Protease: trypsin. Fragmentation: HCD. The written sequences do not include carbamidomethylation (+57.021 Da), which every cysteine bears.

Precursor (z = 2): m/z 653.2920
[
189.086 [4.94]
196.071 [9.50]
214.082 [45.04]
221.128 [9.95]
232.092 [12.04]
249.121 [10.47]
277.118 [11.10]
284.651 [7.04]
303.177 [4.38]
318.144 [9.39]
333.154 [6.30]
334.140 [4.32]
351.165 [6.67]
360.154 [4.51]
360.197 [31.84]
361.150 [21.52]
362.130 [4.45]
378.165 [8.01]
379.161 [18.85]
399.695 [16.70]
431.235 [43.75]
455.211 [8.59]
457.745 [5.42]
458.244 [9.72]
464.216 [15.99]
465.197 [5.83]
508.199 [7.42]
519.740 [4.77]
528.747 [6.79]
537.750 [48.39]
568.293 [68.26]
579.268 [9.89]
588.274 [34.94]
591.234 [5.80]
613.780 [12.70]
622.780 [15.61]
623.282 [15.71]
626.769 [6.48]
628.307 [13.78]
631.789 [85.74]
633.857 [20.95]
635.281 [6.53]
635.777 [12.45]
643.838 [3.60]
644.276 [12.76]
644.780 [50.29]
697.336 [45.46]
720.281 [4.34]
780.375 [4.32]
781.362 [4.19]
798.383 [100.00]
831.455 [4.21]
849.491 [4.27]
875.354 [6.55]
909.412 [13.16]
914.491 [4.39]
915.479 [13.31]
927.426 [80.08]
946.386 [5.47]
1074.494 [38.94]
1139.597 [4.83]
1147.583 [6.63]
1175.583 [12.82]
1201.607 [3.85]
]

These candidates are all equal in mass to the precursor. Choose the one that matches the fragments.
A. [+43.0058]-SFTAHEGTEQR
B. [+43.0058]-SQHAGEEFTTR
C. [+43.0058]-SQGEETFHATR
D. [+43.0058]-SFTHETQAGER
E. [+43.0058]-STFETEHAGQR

Best fit: E

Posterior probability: 99%
Fragment ions: 303.18 y2; 360.20 y3; 431.24 y4; 568.29 y5; 284.65 y5++; 697.34 y6; 798.38 y7; 399.70 y7++; 927.43 y8; 464.22 y8++; 1074.49 y9; 537.75 y9++; 588.27 y10++; 232.09 b2; 379.16 b3; 508.20 b4; 875.35 b7; 946.39 b8; 780.38 y7-H2O; 781.36 y7-NH3; 909.41 y8-H2O; 455.21 y8-H2O++; 528.75 y9-H2O++; 579.27 y10-H2O++; 214.08 b2-H2O; 361.15 b3-H2O; 591.23 b5-H2O; 720.28 b6-H2O; 351.17 a3; 644.78 precursor-NH3++; 221.13 TF-CO internal; 249.12 TF internal; 277.12 FE internal; 360.15 TFE-H2O internal; 378.17 TFE internal